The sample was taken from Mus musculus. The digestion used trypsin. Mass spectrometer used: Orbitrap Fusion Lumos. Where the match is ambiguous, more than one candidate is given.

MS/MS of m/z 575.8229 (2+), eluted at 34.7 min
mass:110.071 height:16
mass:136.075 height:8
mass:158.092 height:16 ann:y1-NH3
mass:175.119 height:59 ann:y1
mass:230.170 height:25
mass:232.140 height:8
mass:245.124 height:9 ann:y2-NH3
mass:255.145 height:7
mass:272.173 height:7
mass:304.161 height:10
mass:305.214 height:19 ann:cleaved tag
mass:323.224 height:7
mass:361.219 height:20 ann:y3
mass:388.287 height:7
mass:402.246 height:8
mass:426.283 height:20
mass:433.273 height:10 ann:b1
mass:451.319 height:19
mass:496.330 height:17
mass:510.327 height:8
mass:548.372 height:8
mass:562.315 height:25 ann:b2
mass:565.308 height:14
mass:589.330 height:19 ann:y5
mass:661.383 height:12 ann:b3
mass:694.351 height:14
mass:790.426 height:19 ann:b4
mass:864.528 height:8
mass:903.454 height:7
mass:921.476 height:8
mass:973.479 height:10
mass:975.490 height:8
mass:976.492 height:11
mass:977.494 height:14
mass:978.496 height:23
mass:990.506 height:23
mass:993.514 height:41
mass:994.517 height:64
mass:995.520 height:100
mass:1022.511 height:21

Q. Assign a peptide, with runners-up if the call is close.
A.
1. (tmtpro)-QEVEVSR, 0.99

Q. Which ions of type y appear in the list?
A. y1, y3 and y5.

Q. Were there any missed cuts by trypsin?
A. No site was missed.